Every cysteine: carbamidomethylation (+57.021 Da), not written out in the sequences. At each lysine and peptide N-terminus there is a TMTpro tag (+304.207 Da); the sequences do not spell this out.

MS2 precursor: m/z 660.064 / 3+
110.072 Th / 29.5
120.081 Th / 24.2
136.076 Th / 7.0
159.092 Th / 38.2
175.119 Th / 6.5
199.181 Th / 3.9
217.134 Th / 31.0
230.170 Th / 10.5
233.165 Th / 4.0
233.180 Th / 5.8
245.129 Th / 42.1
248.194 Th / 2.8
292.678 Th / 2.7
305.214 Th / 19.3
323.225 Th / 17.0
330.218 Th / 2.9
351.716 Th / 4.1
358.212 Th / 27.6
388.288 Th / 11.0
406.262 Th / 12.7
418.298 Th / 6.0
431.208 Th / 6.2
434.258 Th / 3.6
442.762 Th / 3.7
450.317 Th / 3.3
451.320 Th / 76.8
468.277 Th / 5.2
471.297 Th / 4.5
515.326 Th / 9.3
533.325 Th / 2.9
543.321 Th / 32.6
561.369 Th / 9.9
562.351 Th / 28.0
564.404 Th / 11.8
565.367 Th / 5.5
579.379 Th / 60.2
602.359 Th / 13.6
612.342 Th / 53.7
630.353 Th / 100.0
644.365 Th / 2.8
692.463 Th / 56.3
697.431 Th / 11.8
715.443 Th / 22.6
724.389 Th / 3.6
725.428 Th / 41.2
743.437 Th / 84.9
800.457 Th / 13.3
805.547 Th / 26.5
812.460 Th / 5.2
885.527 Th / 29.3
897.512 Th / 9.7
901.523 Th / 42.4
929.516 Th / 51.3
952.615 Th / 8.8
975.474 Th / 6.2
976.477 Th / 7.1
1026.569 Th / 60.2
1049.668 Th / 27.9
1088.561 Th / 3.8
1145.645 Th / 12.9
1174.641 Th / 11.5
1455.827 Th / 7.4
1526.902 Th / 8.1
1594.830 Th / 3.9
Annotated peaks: y1 (451.320) | y2 (579.379) | y3 (692.463) | y4 (805.547) | y5 (952.615) | y6 (1049.668) | b1 (406.262) | b2 (543.321) | b3 (630.353) | b4 (743.437) | b5 (929.516) | b6 (1026.569) | y2-H2O (561.369) | y2-NH3 (562.351) | b3-H2O (612.342) | b4-H2O (725.428) | a2 (515.326) | a3 (602.359) | a4 (715.443) | a5 (901.523) | int(PF-CO) (217.134) | int(PF) (245.129) | int(PFL) (358.212) | int(WPF) (431.208) | int(PFLL) (471.297) | H immonium (110.072) | F immonium (120.081) | W immonium (159.092) | tag ion (305.214)
Top candidate: THSLWPFLLQK (near certain, 99%)
Mods: only the fixed ones; Molecular formula: C83[13C]14H150N18[15N]4O21; Share of listed intensity explained: 80%; Backbone bonds with an ion: 10 of 10

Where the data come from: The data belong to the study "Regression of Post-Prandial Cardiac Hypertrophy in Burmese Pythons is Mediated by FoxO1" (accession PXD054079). Source organism: Python bivittatus. Conditions of this sample: material: heart ventricle tissue; mixed: pooled feeding timepoints (TMT multiplex). The digestion used trypsin. Data were collected on Q Exactive HF-X. Multiply charged fragments may be listed at their singly charged m/z, since the data were charge-deconvoluted.